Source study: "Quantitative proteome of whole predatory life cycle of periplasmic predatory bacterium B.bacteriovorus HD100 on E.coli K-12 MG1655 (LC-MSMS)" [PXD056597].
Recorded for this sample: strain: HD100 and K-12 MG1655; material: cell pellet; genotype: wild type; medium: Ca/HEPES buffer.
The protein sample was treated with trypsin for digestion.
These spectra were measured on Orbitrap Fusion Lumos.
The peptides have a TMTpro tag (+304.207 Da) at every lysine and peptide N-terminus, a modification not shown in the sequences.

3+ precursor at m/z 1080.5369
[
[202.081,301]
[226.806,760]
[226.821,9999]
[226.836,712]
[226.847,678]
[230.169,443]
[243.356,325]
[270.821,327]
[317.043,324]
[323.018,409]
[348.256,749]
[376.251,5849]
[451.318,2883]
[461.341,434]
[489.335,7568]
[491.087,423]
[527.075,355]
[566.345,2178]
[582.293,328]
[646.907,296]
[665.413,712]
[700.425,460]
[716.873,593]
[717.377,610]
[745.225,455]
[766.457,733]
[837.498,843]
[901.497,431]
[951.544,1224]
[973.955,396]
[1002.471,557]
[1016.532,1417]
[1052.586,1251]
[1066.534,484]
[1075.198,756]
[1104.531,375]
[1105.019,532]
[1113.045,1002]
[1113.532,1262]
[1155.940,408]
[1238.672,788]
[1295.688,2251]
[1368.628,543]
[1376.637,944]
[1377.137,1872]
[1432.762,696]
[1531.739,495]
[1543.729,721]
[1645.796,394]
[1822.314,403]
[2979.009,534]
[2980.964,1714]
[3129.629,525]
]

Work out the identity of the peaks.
{"b(2)": 489.335, "b(1)": 376.251, "y(1)": 451.318, "y(9)": 1295.688, "y(2)": 566.345, "y(7)": 1052.586, "y(6)": 951.544, "y(17)++": 1113.045, "y(5)": 837.498, "y(8)": 1238.672, "a(1)": 348.256, "y(4)": 766.457, "y(3)": 665.413, "y(10)": 1432.762, "y(10)++ M+1": 717.377, "y(10)++": 716.873, "b(4)": 700.425, "a(2)": 461.341, "b(6)": 901.497, "y(17)-NH3++": 1104.531, "NS internal": 202.081}

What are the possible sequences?
AIPNNSNGWSGQNYHGWTNATVDK, firm

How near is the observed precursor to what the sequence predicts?
m/z calculated: 1080.5420. Resulting error: -4.7 ppm.

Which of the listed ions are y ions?
y1, y2, y3, y4, y5, y6, y7, y8, y9, y10 and y17.

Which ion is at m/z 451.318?
The identity of the m/z 451.318 peak is y(1): the last residue (K), charge 1+.

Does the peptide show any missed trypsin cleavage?
Count: 0.